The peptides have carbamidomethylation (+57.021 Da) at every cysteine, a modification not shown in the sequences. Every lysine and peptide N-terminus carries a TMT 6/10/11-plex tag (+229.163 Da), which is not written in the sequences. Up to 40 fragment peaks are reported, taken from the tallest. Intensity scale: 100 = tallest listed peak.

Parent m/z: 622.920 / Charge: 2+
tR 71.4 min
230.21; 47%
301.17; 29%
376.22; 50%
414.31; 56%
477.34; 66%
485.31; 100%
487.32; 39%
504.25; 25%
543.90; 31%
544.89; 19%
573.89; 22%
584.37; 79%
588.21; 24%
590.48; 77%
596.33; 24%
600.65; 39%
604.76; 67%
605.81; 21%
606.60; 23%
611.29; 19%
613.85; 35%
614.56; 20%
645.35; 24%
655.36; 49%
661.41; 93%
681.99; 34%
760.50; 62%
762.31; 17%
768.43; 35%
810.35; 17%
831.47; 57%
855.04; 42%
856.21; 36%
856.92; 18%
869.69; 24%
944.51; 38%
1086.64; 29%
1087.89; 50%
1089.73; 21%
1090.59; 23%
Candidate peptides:
1) ALAVALTK, 99%
Mods: only the fixed ones | Elemental formula: C52[13C]8H107N11[15N]2O14 | Intensity explained: 52% | From protein: Lysosomal alpha-glucosidase (GAA, P10253) | Taxon: Homo sapiens | Precursor neutral mass: 1243.825 Da | Specificity: one end was not made by the enzyme
Assignments: 301.17 is b1 | 376.22 is y1 | 414.31 is b2 | 477.34 is y2 | 485.31 is b3 | 584.37 is b4 | 590.48 is y3 | 613.85 is prec-H2O^2 | 655.36 is b5 | 661.41 is y4 | 760.50 is y5 | 768.43 is b6 | 831.47 is y6 | 944.51 is y7

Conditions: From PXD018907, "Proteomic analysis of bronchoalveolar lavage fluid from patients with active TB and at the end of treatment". Species sampled: Homo sapiens. Experimental condition: material: bronchoalveolar lavage fluid supernatant; mixed groups: active TB pretreatment and end of treatment in one TMT set; extract: albumin and IgG depleted, C18 StageTip fractionated peptides; fraction: fraction 10. Proteins were proteolysed with trypsin. MS instrument: Orbitrap Fusion Lumos | fragmentation: CID. Fragment masses are of low resolution, good to about 0.5 m/z.